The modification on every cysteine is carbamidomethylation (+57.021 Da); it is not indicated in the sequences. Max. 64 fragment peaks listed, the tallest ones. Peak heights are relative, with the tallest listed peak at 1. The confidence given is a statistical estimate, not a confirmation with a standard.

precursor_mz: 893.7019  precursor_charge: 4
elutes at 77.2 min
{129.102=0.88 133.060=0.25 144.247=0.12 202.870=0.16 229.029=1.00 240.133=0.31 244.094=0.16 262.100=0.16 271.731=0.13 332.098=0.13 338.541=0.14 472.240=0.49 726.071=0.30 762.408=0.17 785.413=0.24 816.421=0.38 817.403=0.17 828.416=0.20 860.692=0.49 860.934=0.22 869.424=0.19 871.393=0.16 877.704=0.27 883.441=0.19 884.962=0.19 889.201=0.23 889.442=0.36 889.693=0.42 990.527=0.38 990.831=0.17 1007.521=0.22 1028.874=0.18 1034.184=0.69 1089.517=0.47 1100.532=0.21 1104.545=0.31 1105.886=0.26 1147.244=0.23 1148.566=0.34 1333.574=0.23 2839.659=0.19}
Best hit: KEVDPQGQRTIGVITKLDLM(ox)DEGTDARDVLEN (90%)
Theoretical neutral mass: 3570.7836 Da
Precursor mass error: -1.4 ppm
Matched intensity: 45%
Bond coverage: 8 of 31
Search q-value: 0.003
Protein's organism: Homo sapiens
Residues the ladder does not order: E2-D4, P5-M20, G23-D25, A26-L30
Peak assignments: 133.06 (y1); 262.10 (y2); 816.42 (y7); 1089.52 (y10); 1333.57 (y12); 1034.18 (y28 3+); 1148.57 (y31 3+); 472.24 (b4); 785.41 (b21 3+); 828.42 (b22 3+); 1147.24 (b31 3+); 244.09 (y2-H2O); 240.13 (b2-H2O); 877.70 (parent-CH4SO 4+); 889.20 (parent-H2O 4+); 889.44 (parent-NH3 4+); 889.69 (parent-NH3 4+ M+1)

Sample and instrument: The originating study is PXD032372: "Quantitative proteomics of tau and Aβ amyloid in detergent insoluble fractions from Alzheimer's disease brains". The sample analysed here came from Homo sapiens. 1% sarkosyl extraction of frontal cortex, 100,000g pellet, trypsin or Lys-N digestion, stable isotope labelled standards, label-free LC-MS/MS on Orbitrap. Proteolysis was carried out with Lys-N. How were the spectra acquired? On Orbitrap Eclipse, using HCD.